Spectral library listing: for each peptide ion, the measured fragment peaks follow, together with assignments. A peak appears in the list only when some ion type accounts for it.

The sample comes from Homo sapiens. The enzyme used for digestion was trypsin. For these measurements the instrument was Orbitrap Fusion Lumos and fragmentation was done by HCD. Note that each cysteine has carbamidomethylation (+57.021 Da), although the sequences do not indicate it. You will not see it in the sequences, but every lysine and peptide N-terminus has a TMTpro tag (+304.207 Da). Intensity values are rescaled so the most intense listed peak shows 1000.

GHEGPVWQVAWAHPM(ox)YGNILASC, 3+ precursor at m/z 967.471
110.071 [98] immonium H
179.048 [1000] y1
248.070 [93] y2-H2O
266.080 [923] y2
305.215 [75] whole tag
319.107 [97] y3-H2O
337.118 [156] y3
343.184 [94] b4++
441.244 [439] b6++
499.295 [155] b2
534.283 [165] b7++
579.223 [137] int PM(ox)YGN
598.313 [506] b8++
628.338 [245] b3
647.847 [301] b9++
683.365 [252] b10++
685.360 [130] b4
692.307 [113] int PM(ox)YGNI
811.923 [161] b12++
880.454 [132] b13++
881.479 [282] b6
1067.556 [117] b7
1169.561 [334] b18++
1170.062 [600] b18++ isotope
1294.684 [108] b9
1365.720 [138] b10
1551.799 [96] b11
1622.839 [112] b12
1623.842 [149] b12 isotope
1759.898 [158] b13
1760.900 [223] b13 isotope
ID confidence: 0.98

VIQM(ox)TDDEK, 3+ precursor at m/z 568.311
199.071 [44] int TD-H2O
217.081 [56] int TD
231.079 [40] int M(ox)T-H2O
242.149 [46] int IQ
245.076 [30] int DE
249.090 [65] int M(ox)T
276.101 [30] int QM(ox)
281.679 [44] y2-H2O++
305.214 [209] whole tag
314.098 [47] int TDD-H2O
332.108 [50] int TDD
376.288 [152] a1
404.283 [937] b1
451.320 [796] y1
489.373 [58] a2
517.367 [1000] b2
562.353 [187] y2-H2O
580.363 [477] y2
617.431 [63] a3
645.426 [823] b3
677.380 [47] y3-H2O
695.390 [442] y3
728.462 [45] b4-CH4SO
775.435 [32] b4-NH3
792.406 [66] y4-H2O
792.462 [88] b4
810.417 [313] y4
893.453 [53] y5-H2O
911.465 [190] y5
994.503 [31] y6-CH4SO
ID confidence: 0.99

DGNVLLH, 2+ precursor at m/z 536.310
110.072 [298] immonium H
156.077 [1000] y1
251.151 [65] y2-H2O
269.161 [230] y2
305.215 [25] whole tag
382.245 [23] y3
420.242 [124] b1
477.263 [30] b2
563.311 [28] a3
591.307 [562] b3
652.379 [12] y6
662.380 [199] a4
690.375 [755] b4
775.464 [75] a5
786.433 [13] b5-NH3
803.459 [609] b5
888.547 [34] a6
916.543 [148] b6
ID confidence: 0.99

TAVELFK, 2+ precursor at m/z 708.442
305.214 [306] whole tag
378.268 [82] a1
406.262 [478] b1
449.304 [74] a2
451.320 [798] y1
459.289 [99] b2-H2O
477.300 [529] b2
548.374 [163] a3
576.368 [579] b3
598.389 [689] y2
677.415 [99] a4
705.411 [1000] b4
711.473 [566] y3
790.500 [76] a5
818.495 [829] b5
822.506 [77] y4-H2O
840.515 [591] y4
937.569 [106] a6
939.583 [270] y5
965.563 [622] b6
1010.621 [441] y6
ID confidence: 0.99

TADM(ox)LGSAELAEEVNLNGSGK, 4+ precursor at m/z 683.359
173.092 [53] int AE-CO
200.139 [77] int NL-CO
201.087 [239] int AE
214.118 [87] int VN
228.134 [58] int NL
259.092 [94] int EE
288.119 [83] int SAE
305.214 [56] whole tag
314.171 [130] int AEL
330.129 [139] int AEE
406.262 [91] b1
443.214 [65] int ELAE
451.320 [281] y1
477.300 [84] b2
508.342 [635] y2
592.327 [542] b3
595.374 [279] y3
652.396 [559] y4
675.364 [78] b4-CH4SO
739.363 [1000] b4
749.413 [195] y5-NH3
766.439 [492] y5
852.447 [272] b5
862.497 [73] y6-NH3
879.519 [100] y6
909.469 [141] b6
975.552 [57] y7-H2O
976.542 [112] y7-NH3
978.490 [73] b7-H2O
993.566 [177] y7
996.500 [141] b7
1067.538 [59] b8
1092.636 [56] y8
1196.579 [182] b9
1309.666 [56] b10
ID confidence: 0.99